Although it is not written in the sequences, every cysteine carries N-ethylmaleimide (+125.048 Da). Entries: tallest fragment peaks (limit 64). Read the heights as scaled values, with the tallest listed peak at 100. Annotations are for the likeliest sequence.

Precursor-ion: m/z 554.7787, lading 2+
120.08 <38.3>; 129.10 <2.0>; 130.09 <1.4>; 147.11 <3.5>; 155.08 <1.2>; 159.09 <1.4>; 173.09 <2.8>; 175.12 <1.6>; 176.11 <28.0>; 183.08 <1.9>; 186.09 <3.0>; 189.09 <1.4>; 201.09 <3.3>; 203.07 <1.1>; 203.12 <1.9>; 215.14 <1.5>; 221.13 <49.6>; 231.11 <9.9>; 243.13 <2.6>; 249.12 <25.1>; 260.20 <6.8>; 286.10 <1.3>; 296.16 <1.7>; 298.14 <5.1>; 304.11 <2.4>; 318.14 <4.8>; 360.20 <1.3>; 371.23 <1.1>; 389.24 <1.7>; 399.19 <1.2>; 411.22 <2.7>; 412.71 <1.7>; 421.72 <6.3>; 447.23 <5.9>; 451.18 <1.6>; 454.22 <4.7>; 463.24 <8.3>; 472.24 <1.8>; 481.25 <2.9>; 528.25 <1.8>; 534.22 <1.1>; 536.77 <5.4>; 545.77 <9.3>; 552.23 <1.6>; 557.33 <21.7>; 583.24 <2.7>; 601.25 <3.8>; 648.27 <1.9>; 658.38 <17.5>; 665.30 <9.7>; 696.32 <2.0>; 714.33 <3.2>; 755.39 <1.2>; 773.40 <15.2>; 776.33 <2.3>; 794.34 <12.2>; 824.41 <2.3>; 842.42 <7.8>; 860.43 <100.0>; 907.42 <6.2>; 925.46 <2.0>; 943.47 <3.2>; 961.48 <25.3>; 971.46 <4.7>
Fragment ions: y1 at 147.11, y2 at 260.20, y3 at 389.24, y5 at 557.33, y6 at 658.38, y7 at 773.40, y8 at 860.43, y9 at 961.48, y9++ at 481.25, b2 at 249.12, b4 at 451.18, b5 at 552.23, y1-H2O at 129.10, y1-NH3 at 130.09, y3-H2O at 371.23, y7-H2O at 755.39, y8-H2O at 842.42, y8-H2O++ at 421.72, y9-H2O at 943.47, y9-H2O++ at 472.24, b2-H2O at 231.11, b3-H2O at 318.14, b5-H2O at 534.22, a2 at 221.13, precursor-H2O++ at 545.77, internal AE-CO at 173.09, internal AE-H2O at 183.08, internal TS at 189.09, internal AE at 201.09, internal SD at 203.07, internal EI-CO at 215.14, internal EI at 243.13, internal TSD-H2O at 286.10, internal PAE at 298.14, internal TSD at 304.11, internal TPAE at 399.19, internal PAEI at 411.22, F immonium at 120.08
Potential peptides: {"FTSDTPAEIK": 0.99}
Formula: C49H77N11O18
Calculated monoisotopic mass: 1107.5448 Da
Precursor error: -1.8 ppm
Share of listed intensity explained: 76%
Observed mass: 1107.543 Da
Order taken from the database: P6-A7

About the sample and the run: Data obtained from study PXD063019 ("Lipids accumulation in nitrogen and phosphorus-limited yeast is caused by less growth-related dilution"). Organisms in this study: Yarrowia lipolytica and Rhodotorula toruloides. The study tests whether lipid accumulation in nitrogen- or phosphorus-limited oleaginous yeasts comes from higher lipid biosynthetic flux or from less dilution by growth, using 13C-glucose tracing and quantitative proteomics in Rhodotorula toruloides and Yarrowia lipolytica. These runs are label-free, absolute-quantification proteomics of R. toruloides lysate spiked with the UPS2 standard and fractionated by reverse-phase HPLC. Recorded for this sample: strain: IFO0880; material: cells; method: label-free data-dependent acquisition, Orbitrap Fusion Lumos. The proteins underwent trypsin digestion. The data were collected using HCD fragmentation.